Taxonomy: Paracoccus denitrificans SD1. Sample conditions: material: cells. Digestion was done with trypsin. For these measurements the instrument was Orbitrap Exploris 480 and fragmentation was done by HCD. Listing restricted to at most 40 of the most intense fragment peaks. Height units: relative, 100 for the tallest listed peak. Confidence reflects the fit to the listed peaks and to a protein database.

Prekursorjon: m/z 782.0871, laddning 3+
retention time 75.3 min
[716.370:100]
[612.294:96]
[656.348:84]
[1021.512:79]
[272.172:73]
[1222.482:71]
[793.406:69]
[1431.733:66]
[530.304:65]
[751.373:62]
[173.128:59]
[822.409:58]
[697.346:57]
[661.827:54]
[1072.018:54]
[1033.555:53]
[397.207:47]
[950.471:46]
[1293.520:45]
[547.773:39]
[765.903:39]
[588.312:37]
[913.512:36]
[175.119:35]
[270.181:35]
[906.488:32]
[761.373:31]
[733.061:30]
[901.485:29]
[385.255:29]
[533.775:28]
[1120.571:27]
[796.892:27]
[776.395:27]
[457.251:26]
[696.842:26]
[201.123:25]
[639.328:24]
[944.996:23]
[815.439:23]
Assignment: FPQGLTAVVPEAEVIHGAAPGAGR (good)
Mods: none | Precursor error: +2.5 ppm | Explained intensity: 35% | Measured neutral mass: 2343.239 Da | Order not fixed by the main ion series: P2-L5, T6-A7, P10-V14, G17-A19, P20-G23
Explained peaks:
716.370 y15 2+
656.348 y8
793.406 y9
1431.733 y15
397.207 y9 2+
765.903 y16 2+
913.512 b9
175.119 y1
270.181 AVV internal
906.488 y10
733.061 y23 3+
901.485 y19 2+
457.251 y5
815.439 y17 2+
Further peaks fit a co-eluting peptide: SLGLEDRWHEVAQAYAEVNR, charge 3, m/z 781.72; its peaks: b2 201.123, y5 588.312, y6 751.373, y7 822.409, y8 950.471, y9 1021.512, y10 1120.571